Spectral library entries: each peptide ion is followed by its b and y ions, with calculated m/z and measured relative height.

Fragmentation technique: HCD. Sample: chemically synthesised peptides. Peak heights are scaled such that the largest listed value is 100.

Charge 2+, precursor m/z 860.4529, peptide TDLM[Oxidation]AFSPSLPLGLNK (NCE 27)
147.1128 2 y1
217.0819 5 b2
261.1557 16 y2
330.1660 18 b3
374.2398 3 y3
431.2613 14 y4
477.2014 24 b4
513.3031 1 y10²⁺
544.3453 2 y5
548.2385 26 b5
641.3981 83 y6
695.3069 20 b6
695.8736 6 y13²⁺
752.4156 6 y14²⁺
754.4822 7 y7
782.3389 13 b7
841.5142 6 y8
938.5670 100 y9
966.4237 2 b9
1025.5990 95 y10
1079.5078 7 b10
1172.6674 50 y11
1243.7045 44 y12
1289.6447 1 b12
1390.7399 7 y13
1459.7501 2 b14

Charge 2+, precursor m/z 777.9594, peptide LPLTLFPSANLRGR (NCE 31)
175.1190 12 y1
211.1441 34 b2
232.1404 14 y2
324.2282 12 b3
425.2758 39 b4
435.7488 6 y8²⁺
509.2831 16 y9²⁺
538.3599 21 b5
565.8251 6 y10²⁺
615.3685 3 y5
616.3489 17 y11²⁺
672.8909 15 y12²⁺
685.4283 17 b6
686.4056 15 y6
721.4174 68 y13²⁺
773.4377 3 y7
870.4904 100 y8
940.5502 3 b9
1017.5588 41 y9
1130.6429 16 y10
1231.6906 13 y11
1323.7783 3 b12
1344.7747 8 y12

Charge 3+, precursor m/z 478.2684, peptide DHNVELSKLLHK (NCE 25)
147.1128 44 y1
253.0931 96 b2
255.6736 2 y4²⁺
284.1717 13 y2
298.1272 6 b5²⁺
319.7210 9 y5²⁺
363.2371 17 y6²⁺
367.1360 21 b3
397.2558 12 y3
398.1852 3 b7²⁺
419.7791 35 y7²⁺
462.2327 3 b8²⁺
466.2045 33 b4
484.3004 8 y8²⁺
510.3398 34 y4
518.7747 9 b9²⁺
533.8346 16 y9²⁺
575.3168 8 b10²⁺
590.8561 100 y10²⁺
595.2471 57 b5
638.4348 14 y5
643.8462 72 b11²⁺
708.3311 19 b6
725.4669 21 y6
795.3632 11 b7
838.5509 7 y7
923.4581 2 b8
967.5935 4 y8
1149.6262 4 b10

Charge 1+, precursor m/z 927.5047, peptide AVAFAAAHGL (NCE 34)
171.1128 11 b2
189.1234 1 y2
242.1499 23 b3
326.1823 100 y3
389.2183 12 b4
397.2194 23 y4
460.2554 20 b5
468.2565 17 y5
531.2925 31 b6
539.2936 9 y6
602.3297 12 b7
686.3621 6 y7
739.3886 13 b8
757.3992 6 y8
796.4100 6 b9

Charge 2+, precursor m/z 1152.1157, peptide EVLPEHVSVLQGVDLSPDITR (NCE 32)
175.1190 18 y1
229.1183 39 b2
276.1666 10 y2
342.2024 10 b3
389.2507 41 y3
439.2551 3 b4
504.2776 2 y4
568.2977 5 b5
601.3304 32 y5
688.3624 31 y6
705.3566 35 b6
801.4465 67 y7
804.4250 31 b7
868.4705 28 y16²⁺
891.4570 15 b8
916.4734 25 y8
981.5182 69 y18²⁺
990.5255 12 b9
1015.5419 8 y9
1038.0602 15 y19²⁺
1072.5634 60 y10
1087.5944 5 y20²⁺
1200.6219 27 y11
1231.6681 7 b11
1288.6896 3 b12
1313.7059 55 y12
1412.7744 19 y13
1499.8064 100 y14
1502.7849 6 b14
1598.8748 36 y15
1615.8690 5 b15
1702.9010 4 b16
1735.9337 9 y16
1864.9763 5 y17
1962.0291 11 y18

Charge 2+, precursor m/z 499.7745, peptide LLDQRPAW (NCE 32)
205.0972 8 y1
227.1754 12 b2
342.2024 3 b3
373.1870 6 y3
443.2325 2 y7²⁺
529.2881 6 y4
626.3621 4 b5
657.3467 51 y5
772.3737 100 y6
794.4519 9 b7
885.4577 28 y7

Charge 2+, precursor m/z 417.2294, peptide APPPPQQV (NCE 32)
118.0863 67 y1
169.0972 84 b2
246.1448 15 y2
266.1499 31 b3
363.2027 100 b4
460.2554 23 b5
471.2562 17 y4
568.3090 64 y5
588.3140 48 b6
665.3617 49 y6

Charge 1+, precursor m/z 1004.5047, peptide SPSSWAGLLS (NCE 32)
185.0921 44 b2
219.1339 17 y2
272.1241 49 b3
359.1561 46 b4
545.2354 51 b5
616.2725 73 b6
646.3559 14 y6
673.2940 72 b7
786.3781 100 b8
899.4622 33 b9
917.4727 9 y9

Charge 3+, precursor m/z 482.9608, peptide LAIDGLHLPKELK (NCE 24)
147.1128 5 y1
185.1284 25 b2
260.1969 8 y2
298.2125 2 b3
413.2395 2 b4
432.7687 3 y7²⁺
517.8215 12 y9²⁺
575.3350 27 y10²⁺
594.3428 4 b11²⁺
614.3872 7 y5
631.8770 100 y11²⁺
667.3956 62 y12²⁺
720.4039 3 b7
727.4713 3 y6
864.5302 2 y7

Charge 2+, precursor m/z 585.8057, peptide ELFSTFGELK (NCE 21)
147.1128 12 y1
243.1339 58 b2
260.1969 17 y2
389.2395 4 y3
390.2024 10 b3
391.2082 5 y7²⁺
446.2609 36 y4
464.7424 62 y8²⁺
477.2344 3 b4
521.2844 4 y9²⁺
593.3293 54 y5
694.3770 52 y6
781.4091 98 y7
911.4146 1 b8
928.4775 100 y8
1041.5615 1 y9

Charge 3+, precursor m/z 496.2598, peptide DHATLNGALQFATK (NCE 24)
147.1128 8 y1
248.1605 13 y2
253.0931 8 b2
297.6659 4 y5²⁺
319.1976 11 y3
324.1302 7 b3
326.6561 6 b6²⁺
354.2080 24 y6²⁺
355.1668 19 b7²⁺
389.7265 4 y7²⁺
390.6854 8 b8²⁺
418.2372 3 y8²⁺
425.1779 18 b4
447.2274 4 b9²⁺
466.2660 42 y4
475.2587 1 y9²⁺
511.2567 2 b10²⁺
538.2620 16 b5
584.7909 3 b11²⁺
594.3246 75 y5
652.3049 8 b6
707.4086 100 y6
709.3264 60 b7
778.4457 9 y7
780.3635 41 b8
835.4672 18 y8
893.4476 4 b9
949.5101 2 y9
1021.5061 2 b10

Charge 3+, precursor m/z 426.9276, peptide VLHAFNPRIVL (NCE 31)
132.1019 55 y1
213.1598 8 b2
231.1703 6 y2
284.6657 1 b5²⁺
299.2078 7 y5²⁺
341.6872 2 b6²⁺
350.2187 36 b3
421.2558 16 b4
468.2641 100 b8²⁺
500.3555 4 y4
524.8062 43 b9²⁺
533.8115 4 y9²⁺
568.3242 9 b5
574.3404 15 b10²⁺
590.3535 2 y10²⁺
597.4083 38 y5
682.3671 5 b6
711.4512 2 y6
929.5567 4 y8
935.5210 6 b8
1048.6051 2 b9

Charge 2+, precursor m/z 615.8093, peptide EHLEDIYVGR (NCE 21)
175.1190 4 y1
232.1404 24 y2
267.1088 100 b2
331.2088 12 y3
380.1928 45 b3
494.2722 35 y4
509.2354 13 b4
551.2880 44 y9²⁺
624.2624 13 b5
722.3832 29 y6
737.3464 10 b6
851.4258 54 y7
900.4098 4 b7
964.5098 84 y8
999.4782 5 b8

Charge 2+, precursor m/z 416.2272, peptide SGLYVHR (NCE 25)
145.0608 7 b2
175.1190 20 y1
258.1448 32 b3
287.6584 17 y4²⁺
312.1779 26 y2
344.2005 31 y5²⁺
372.7112 23 y6²⁺
411.2463 51 y3
421.2082 8 b4
574.3096 100 y4
657.3355 3 b6
687.3937 16 y5
744.4152 6 y6